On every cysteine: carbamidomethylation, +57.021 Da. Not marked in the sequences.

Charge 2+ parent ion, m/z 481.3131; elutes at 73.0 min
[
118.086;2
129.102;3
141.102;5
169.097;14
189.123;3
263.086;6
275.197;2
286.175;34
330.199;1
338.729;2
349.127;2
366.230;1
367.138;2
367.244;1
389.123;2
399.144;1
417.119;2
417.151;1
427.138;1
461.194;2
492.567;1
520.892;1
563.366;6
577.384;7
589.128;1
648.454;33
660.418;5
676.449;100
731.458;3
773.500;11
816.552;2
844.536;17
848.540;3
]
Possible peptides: {"LPRLPVPAV": "very strong"}
Modifications: none
Molecular formula: C46H80N12O10
Intensity explained: 87%
Backbone bonds with an ion: 6 of 8
Protein: Carnitine O-palmitoyltransferase 1, liver isoform (CPT1A, P50416)
Location: 171-179
Species: Homo sapiens
Measured neutral mass: 960.612 Da
Labelled peaks:
118.086	y1
141.102	int. PA-CO
169.097	int. PA
189.123	y2
286.175	y3
338.729	b6(2+)
367.244	b3
563.366	int. PRLPV
577.384	b5
648.454	a6
660.418	int. PRLPVP
676.449	b6
773.500	b7
844.536	b8
848.540	y8

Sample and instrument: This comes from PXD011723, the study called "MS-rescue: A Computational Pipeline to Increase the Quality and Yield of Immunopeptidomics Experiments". The sample originates from Homo sapiens. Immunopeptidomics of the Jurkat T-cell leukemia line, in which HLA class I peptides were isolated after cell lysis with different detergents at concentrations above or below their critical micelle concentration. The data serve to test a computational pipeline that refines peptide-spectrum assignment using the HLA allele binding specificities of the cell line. The sample: strain: Jurkat; material: cells; health: T-cell acute lymphoblastic leukemia; treatment: lysis with sodium deoxycholate; dose: 0.25% (w/v); extract: HLA class I immunoprecipitation (W6/32); fraction: pooled odd fractions. The spectra come from peptides that were not subjected to protease digestion. These spectra were measured on Orbitrap Fusion Lumos.